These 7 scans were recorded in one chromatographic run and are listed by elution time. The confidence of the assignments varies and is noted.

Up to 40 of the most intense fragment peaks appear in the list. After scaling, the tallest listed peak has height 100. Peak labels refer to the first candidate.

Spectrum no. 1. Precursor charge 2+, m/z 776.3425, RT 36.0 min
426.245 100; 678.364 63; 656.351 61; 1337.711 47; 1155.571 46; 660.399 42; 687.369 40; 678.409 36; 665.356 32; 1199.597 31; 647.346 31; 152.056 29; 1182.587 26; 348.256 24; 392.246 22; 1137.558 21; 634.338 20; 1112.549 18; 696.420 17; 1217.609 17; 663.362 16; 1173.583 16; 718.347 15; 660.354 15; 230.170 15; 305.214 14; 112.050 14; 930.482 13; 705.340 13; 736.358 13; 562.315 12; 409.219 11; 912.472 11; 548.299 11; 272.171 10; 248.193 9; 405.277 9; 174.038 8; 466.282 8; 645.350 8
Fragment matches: {"y2+": 272.17, "y4+": 426.25, "b1+": 392.25, "y4-NH3+": 409.22, "b3-H2O+": 562.32, "b4-H3PO4+": 663.36, "cleaved tag": 305.21}
What it could be: {"(tmtpro)-STST(ph)PTS(ph)PGPR": 0.30, "(tmtpro)-STS(ph)TPTS(ph)PGPR": 0.25, "(tmtpro)-ST(ph)STPTS(ph)PGPR": 0.20}
The peaks do not settle the modification site.

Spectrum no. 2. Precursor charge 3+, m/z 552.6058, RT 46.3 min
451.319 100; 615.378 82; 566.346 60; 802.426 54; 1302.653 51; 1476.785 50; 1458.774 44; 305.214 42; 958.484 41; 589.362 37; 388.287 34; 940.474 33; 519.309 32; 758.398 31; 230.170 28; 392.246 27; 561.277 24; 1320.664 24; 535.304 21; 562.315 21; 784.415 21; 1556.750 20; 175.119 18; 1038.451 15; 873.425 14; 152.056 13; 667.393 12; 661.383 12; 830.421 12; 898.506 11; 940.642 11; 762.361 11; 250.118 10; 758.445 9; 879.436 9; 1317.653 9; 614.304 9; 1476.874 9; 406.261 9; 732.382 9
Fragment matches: {"y1+": 451.32, "y2+": 566.35, "y3+": 667.39, "b1+": 392.25, "y5-H2O+": 879.44, "b3-H3PO4+": 562.32, "b4-H3PO4+": 661.38, "cleaved tag": 305.21}
What it could be: {"(tmtpro)-STS(ph)VDDTDK(tmtpro)": 0.60, "(tmtpro)-ST(ph)SVDDTDK(tmtpro)": 0.40}
The peaks do not settle the modification site.
Source protein: Cordon-bleu protein-like 1 (Cobll1, Q3UMF0)

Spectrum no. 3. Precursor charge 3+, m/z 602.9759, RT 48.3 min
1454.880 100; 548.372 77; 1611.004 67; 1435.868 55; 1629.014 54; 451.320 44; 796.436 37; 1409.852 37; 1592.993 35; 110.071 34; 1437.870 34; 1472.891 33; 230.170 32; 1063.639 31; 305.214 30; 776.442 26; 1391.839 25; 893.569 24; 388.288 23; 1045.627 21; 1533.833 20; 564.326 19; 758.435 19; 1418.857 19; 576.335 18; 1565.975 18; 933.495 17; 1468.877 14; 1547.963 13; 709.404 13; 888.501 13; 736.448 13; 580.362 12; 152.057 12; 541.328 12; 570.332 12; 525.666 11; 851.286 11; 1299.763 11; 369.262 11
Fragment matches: {"y1+": 451.32, "y2+": 580.36, "y3+": 709.40, "y4+": 796.44, "y5+": 933.50, "b5-H3PO4+": 776.44, "immonium H": 110.07, "cleaved tag": 305.21}
What it could be: {"(tmtpro)-TS(ph)SLTHSEEK(tmtpro)": 0.60, "(tmtpro)-TSS(ph)LTHSEEK(tmtpro)": 0.20, "(tmtpro)-T(ph)SSLTHSEEK(tmtpro)": 0.15}
The peaks do not settle the modification site.
Source protein: Ran-binding protein 3 (Ranbp3, Q9CT10)

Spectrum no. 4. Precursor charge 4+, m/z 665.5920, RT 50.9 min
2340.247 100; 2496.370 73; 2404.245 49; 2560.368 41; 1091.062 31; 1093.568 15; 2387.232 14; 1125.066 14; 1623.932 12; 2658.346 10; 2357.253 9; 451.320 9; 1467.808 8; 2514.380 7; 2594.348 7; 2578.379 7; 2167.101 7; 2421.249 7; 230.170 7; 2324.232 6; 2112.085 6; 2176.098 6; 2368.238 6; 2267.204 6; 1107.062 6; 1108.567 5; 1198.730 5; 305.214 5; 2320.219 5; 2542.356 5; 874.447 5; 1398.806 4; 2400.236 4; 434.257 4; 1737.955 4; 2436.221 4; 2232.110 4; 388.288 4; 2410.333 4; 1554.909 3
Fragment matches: {"y1+": 451.32, "y5+": 1198.73, "y7+": 1398.81, "y8+": 1554.91, "b1+": 434.26, "y9-H3PO4+": 1623.93, "b5-CH4SO+": 874.45, "cleaved tag": 305.21}
What it could be: {"(tmtpro)-ELM(ox)EDS(ph)RAEGEK(tmtpro)EK(tmtpro)": 0.90}
Modified residues: a TMTpro tag on the N-terminus, oxidation on M3, phosphorylation on S6, a TMTpro tag on K12 and a TMTpro tag on K14 | Chemical formula: C90[13C]21H187N22[15N]6O41PS | Monoisotopic mass: 2658.3393 Da | Source protein: Sushi domain containing 5 (Susd5, G3UW60)

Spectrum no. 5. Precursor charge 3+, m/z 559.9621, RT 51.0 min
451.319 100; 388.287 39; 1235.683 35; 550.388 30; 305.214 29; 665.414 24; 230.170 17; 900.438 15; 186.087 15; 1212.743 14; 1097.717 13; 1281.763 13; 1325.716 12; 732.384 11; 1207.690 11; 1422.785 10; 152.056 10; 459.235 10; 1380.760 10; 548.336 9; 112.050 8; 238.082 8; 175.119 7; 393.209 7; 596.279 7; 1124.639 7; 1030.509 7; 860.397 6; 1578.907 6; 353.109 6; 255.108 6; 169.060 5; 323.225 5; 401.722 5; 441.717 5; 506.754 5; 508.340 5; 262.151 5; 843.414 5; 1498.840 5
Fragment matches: {"y1+": 451.32, "y2+": 550.39, "y3+": 665.41, "y4+": 1097.72, "y5+": 1212.74, "y6-H3PO4+": 1281.76, "b7-H3PO4+": 1030.51, "cleaved tag": 305.21}
What it could be: {"(ac)-AGQS(ph)DK(tmtpro)DVK(tmtpro)": 0.99}
Modified residues: acetylation on the N-terminus, phosphorylation on S4, a TMTpro tag on K6 and a TMTpro tag on K9 | Chemical formula: C56[13C]14H119N14[15N]4O26P | Monoisotopic mass: 1676.8632 Da | Source protein: Cytochrome b5 (Cyb5a, P56395)

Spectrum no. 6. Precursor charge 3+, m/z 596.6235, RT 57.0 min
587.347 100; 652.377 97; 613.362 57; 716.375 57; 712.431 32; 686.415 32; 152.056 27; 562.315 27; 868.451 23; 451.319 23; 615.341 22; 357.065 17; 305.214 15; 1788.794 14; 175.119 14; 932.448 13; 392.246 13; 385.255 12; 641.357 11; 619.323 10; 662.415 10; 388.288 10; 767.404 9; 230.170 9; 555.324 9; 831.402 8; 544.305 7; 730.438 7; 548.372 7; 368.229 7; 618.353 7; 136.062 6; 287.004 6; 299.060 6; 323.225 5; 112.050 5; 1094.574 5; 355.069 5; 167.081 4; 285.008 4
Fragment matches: {"y1+": 175.12, "y3+": 385.26, "y5+": 619.32, "y6+": 716.38, "y7+": 831.40, "y8+": 932.45, "b1+": 392.25, "y3-NH3+": 368.23, "y5-CH4SO+": 555.32, "y6-CH4SO+": 652.38, "y7-CH4SO+": 767.40, "y8-CH4SO+": 868.45, "b3-H3PO4+": 562.32, "cleaved tag": 305.21}
What it could be: {"(tmtpro)-STS(ph)PVTDPSM(ox)PIR": 0.85, "(tmtpro)-ST(ph)SPVTDPSM(ox)PIR": 0.10}
The peaks do not settle the modification site.
Modified residues: a TMTpro tag on the N-terminus, phosphorylation on S3 and oxidation on M10 | Chemical formula: C66[13C]7H124N17[15N]2O28PS | Monoisotopic mass: 1786.8497 Da | Source protein: ETS-related transcription factor Elf-4 (Elf4, Q9Z2U4)

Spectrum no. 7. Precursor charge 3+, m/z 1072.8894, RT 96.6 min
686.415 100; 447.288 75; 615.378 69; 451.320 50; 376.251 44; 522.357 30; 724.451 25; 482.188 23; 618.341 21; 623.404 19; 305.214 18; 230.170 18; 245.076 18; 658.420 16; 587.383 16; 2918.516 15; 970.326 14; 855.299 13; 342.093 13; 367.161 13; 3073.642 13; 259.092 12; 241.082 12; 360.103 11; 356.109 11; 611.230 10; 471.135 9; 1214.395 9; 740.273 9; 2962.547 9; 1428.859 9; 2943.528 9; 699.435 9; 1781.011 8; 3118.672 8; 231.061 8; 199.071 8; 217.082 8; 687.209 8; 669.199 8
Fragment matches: {"y1+": 451.32, "y3+": 699.44, "y13+": 1781.01, "cleaved tag": 305.21}
What it could be: {"(tmtpro)-S(ph)SSEATTLSTSPTRPTTLSLDFTK(tmtpro)": 0.25, "(tmtpro)-SS(ph)SEATTLSTSPTRPTTLSLDFTK(tmtpro)": 0.15, "(tmtpro)-SSS(ph)EATTLSTSPTRPTTLSLDFTK(tmtpro)": 0.15}
The peaks do not settle the modification site.

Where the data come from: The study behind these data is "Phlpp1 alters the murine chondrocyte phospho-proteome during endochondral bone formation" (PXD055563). Derived from Mus musculus. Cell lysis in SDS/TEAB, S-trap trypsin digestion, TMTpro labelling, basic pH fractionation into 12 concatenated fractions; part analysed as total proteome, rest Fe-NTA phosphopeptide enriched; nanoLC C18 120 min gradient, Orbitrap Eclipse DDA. The sample: material: chondrocytes; extract: phosphopeptide enriched (Fe-NTA); fraction: 02. Peptides were generated by digestion with trypsin.